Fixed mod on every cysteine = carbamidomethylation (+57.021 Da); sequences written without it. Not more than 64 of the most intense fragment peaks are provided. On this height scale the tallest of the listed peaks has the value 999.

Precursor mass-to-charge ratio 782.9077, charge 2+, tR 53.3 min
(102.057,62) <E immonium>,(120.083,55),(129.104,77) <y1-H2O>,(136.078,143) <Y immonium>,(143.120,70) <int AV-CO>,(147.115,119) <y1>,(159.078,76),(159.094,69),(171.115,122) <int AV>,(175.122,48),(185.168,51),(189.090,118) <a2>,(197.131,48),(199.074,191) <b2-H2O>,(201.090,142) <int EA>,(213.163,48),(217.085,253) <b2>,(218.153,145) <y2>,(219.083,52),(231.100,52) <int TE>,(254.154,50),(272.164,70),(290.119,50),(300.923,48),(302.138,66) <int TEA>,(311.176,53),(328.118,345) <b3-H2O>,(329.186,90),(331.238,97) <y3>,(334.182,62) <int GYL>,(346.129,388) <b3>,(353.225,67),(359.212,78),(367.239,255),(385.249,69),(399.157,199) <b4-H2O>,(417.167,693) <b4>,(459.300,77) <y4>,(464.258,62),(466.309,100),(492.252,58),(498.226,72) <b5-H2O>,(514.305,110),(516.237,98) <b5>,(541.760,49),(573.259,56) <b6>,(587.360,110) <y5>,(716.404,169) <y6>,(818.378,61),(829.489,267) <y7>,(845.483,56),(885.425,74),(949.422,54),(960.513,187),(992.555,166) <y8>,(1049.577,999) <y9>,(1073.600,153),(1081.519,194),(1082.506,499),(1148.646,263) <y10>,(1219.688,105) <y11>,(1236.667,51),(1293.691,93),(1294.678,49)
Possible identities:
* DTEAVGYLEQQLAK, probability 99%
Elemental formula: C68H109N17O25 | Calculated monoisotopic mass: 1563.7781 Da | Error: +14.6 ppm | Matched intensity: 65% | Backbone bonds with an ion: 12 of 13 | Precursor neutral mass: 1563.801 Da
Likely interfering peptide: SALGYIDTVNEAIAK, 2+, precursor 782.92. Ions: b2 159.078, b3 272.164, b4 329.186, b5 492.252, y8 845.483, y9 960.513, y10 1073.600, y11 1236.667, y12 1293.691

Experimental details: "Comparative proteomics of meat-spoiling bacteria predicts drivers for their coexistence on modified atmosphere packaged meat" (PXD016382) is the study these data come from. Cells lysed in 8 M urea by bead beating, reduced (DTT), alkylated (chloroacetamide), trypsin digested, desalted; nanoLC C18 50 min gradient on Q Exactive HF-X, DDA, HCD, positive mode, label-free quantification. Proteolytic enzyme: trypsin. Fragmentation by HCD; spectra measured on Q Exactive HF-X.